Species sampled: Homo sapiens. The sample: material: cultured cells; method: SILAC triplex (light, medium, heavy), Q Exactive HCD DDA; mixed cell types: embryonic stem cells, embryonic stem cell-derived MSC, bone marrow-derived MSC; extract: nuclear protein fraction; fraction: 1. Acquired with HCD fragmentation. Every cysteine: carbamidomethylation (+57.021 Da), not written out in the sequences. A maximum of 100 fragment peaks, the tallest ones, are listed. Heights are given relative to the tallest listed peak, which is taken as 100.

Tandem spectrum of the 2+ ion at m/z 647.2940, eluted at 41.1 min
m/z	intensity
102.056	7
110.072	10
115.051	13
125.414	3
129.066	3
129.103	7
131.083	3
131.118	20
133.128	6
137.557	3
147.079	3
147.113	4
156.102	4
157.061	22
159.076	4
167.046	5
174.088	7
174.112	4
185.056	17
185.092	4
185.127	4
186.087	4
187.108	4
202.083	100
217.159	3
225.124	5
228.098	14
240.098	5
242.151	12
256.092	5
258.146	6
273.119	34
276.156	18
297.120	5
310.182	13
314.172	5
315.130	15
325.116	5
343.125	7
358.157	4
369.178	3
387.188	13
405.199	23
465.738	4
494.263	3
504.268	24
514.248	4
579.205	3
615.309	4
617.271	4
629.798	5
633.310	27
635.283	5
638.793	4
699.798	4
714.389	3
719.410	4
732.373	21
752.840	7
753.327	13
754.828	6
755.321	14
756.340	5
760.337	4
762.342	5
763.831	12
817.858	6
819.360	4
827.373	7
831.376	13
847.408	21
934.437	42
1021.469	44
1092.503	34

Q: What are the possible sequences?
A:
- SNASSDVEVEEK: high

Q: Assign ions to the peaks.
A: {"y1": 147.113, "y2": 276.156, "y3": 405.199, "y4": 504.268, "y5": 633.310, "y6": 732.373, "y7": 847.408, "y8": 934.437, "y9": 1021.469, "y10": 1092.503, "b2": 202.083, "b3": 273.119, "y1-H2O": 129.103, "y2-H2O": 258.146, "y3-H2O": 387.188, "b2-NH3": 185.056, "b3-NH3": 256.092, "b4-NH3": 343.125, "a2": 174.088, "int. AS-CO": 131.083, "int. AS": 159.076, "int. NA": 186.087, "immonium E": 102.056}

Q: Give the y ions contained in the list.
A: y1, y2, y3, y4, y5, y6, y7, y8, y9 and y10.

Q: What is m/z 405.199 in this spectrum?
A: Assignment for m/z 405.199: y3, i.e. the last 3 residues (EEK), charge 1+.

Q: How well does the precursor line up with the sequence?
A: The calculated m/z is 647.2939, so the error is +0.2 ppm.

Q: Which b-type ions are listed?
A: b2 and b3.